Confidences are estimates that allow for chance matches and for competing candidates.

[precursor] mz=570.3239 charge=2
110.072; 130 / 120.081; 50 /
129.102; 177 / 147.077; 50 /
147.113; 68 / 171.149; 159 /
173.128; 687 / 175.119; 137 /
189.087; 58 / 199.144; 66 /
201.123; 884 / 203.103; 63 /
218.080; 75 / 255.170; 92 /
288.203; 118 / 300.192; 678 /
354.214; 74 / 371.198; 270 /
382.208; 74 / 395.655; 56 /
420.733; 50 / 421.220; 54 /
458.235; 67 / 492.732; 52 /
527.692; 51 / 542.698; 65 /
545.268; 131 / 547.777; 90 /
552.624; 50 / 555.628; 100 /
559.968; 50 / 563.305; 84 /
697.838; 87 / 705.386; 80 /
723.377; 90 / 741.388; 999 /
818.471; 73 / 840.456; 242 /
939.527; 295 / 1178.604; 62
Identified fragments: 147.113: y1; 458.235: y4; 545.268: y5; 741.388: y7; 371.198: y7++; 840.456: y8; 420.733: y8++; 939.527: y9; 201.123: b2; 300.192: b3; 129.102: y1-H2O; 723.377: y7-H2O; 173.128: a2; 171.149: VV-CO internal; 199.144: VV internal; 421.220: PVSH internal; 110.072: H immonium
Interpretation: TVVVPVSHSSK [99%]
Formula: C50H86N14O16
Calculated monoisotopic mass: 1138.6346 Da
Mass error: -1.2 ppm
Share of listed intensity explained: 75%

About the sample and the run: The sample is from Phaffia rhodozyma. Experimental condition: strain: CBS 6938; genotype: wild type; material: cells; time: 12 h culture; extract: K-ε-GG ubiquitin remnant peptide enrichment. Proteins were subjected to digestion with trypsin. Fragment spectra were generated by HCD and measured on Q Exactive HF-X.